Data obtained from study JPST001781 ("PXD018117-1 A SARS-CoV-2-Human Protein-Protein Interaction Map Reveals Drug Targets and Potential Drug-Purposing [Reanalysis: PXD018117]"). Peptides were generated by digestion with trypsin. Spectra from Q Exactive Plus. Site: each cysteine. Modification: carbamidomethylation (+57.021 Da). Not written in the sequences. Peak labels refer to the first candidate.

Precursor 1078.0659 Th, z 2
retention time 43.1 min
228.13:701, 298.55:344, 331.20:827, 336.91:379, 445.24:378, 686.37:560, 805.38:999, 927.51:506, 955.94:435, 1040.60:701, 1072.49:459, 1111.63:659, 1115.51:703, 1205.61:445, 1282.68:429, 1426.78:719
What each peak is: 331.20 y3; 445.24 y4; 686.37 y6; 927.51 y8; 1040.60 y9; 1111.63 y10; 1426.78 y13; 1115.51 b11
Rank 1: LIGSDDQSDIALLQIQNPSK - 90%
Chemical formula: C92H155N25O34
Calculated monoisotopic mass: 2154.1168 Da
Mass error: +0.2 ppm
Share of listed intensity explained: 55%
Backbone bonds with an ion: 7 of 19
Order not shown by the fragments: L1-Q7, S8-I10, L13-Q14, I15-Q16, P18-K20